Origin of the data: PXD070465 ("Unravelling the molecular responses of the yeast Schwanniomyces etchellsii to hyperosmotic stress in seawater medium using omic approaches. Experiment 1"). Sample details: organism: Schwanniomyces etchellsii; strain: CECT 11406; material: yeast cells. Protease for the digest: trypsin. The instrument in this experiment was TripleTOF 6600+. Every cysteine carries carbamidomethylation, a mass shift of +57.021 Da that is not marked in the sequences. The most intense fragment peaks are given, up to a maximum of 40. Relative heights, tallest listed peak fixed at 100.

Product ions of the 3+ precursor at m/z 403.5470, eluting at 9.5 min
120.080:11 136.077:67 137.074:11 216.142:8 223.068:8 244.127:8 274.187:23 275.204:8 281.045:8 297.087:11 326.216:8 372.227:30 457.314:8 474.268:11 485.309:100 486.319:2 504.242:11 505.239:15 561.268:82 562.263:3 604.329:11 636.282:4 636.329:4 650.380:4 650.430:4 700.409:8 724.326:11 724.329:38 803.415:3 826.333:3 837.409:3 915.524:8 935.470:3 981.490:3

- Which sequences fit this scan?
  KSGVIYGDDVR
Probability: 0.99
Alternatives: none

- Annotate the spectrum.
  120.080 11 n/a
136.077 67 Y immonium
137.074 11 n/a
216.142 8 n/a
223.068 8 n/a
244.127 8 SGV internal
274.187 23 y(2)
275.204 8 n/a
281.045 8 n/a
297.087 11 n/a
326.216 8 n/a
372.227 30 b(4)
457.314 8 a(5)
474.268 11 n/a
485.309 100 b(5)
486.319 2 n/a
504.242 11 y(4)
505.239 15 n/a
561.268 82 y(5)
562.263 3 n/a
604.329 11 n/a
636.282 4 n/a
636.329 4 n/a
650.380 4 n/a
650.430 4 n/a
700.409 8 n/a
724.326 11 y(6)
724.329 38 n/a
803.415 3 n/a
826.333 3 n/a
837.409 3 y(7)
915.524 8 n/a
935.470 3 n/a
981.490 3 n/a

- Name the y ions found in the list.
  y2, y4, y5, y6 and y7.